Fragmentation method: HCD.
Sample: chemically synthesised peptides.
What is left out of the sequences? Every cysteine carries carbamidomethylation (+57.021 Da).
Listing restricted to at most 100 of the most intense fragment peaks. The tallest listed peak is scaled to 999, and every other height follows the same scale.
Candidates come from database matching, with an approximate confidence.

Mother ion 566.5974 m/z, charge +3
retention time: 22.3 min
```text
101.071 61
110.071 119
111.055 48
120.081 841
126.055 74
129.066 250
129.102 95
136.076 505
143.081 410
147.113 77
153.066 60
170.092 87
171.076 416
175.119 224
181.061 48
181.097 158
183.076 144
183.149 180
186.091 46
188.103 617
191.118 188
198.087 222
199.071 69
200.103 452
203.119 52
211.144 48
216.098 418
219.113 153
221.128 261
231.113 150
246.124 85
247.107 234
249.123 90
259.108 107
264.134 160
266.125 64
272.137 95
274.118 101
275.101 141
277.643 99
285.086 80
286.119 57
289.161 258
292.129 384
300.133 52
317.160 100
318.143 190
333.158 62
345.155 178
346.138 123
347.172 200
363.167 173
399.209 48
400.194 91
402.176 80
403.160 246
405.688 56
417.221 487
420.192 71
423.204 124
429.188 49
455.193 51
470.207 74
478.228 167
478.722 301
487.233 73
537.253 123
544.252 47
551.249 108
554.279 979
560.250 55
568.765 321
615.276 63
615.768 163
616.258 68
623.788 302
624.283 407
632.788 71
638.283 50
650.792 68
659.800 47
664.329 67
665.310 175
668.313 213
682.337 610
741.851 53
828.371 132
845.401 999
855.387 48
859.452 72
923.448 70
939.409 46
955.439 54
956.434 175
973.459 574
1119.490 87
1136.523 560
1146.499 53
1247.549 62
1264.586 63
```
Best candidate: NTFAQYQYQHQNR
Reliability: 99%
Other candidates: -
PTMs: none | Chemical formula: C74H104N24O23 | Precursor mass error: -0.1 ppm | Matched intensity: 71% | Bond coverage: 11 of 12 | Residues the ladder does not order: N1-T2
Annotation: 101.071 (imm. Q) | 110.071 (imm. H) | 120.081 (imm. F) | 136.076 (imm. Y) | 175.119 (y1) | 188.103 (a2) | 191.118 (internal FA-CO) | 198.087 (b2-H2O) | 199.071 (b2-NH3) | 200.103 (internal AQ) | 216.098 (b2) | 219.113 (internal FA) | 221.128 (internal TF-CO) | 231.113 (internal TF-H2O) | 249.123 (internal TF) | 264.134 (internal QY-CO) | 266.125 (internal QH) | 272.137 (y2-NH3) | 277.643 (y4(2+)) | 289.161 (y2) | 292.129 (internal QY) | 333.158 (y5-NH3(2+)) | 345.155 (b3-H2O) | 346.138 (b3-NH3) | 347.172 (internal FAQ) | 363.167 (b3) | 399.209 (y3-H2O) | 400.194 (y3-NH3) | 417.221 (y3) | 423.204 (y6(2+)) | 429.188 (internal YQH) | 455.193 (internal YQY) | 478.722 (y7-NH3(2+)) | 487.233 (y7(2+)) | 537.253 (y4-NH3) | 544.252 (b5-H2O) | 554.279 (y4) | 560.250 (y8-NH3(2+)) | 568.765 (y8(2+)) | 624.283 (y9-NH3(2+)) | 632.788 (y9(2+)) | 659.800 (y10-NH3(2+)) | 665.310 (y5-NH3) | 668.313 (y10(2+)) | 682.337 (y5) | 741.851 (y11(2+)) | 828.371 (y6-NH3) | 845.401 (y6) | 956.434 (y7-NH3) | 973.459 (y7) | 1119.490 (y8-NH3) | 1136.523 (y8) | 1247.549 (y9-NH3) | 1264.586 (y9)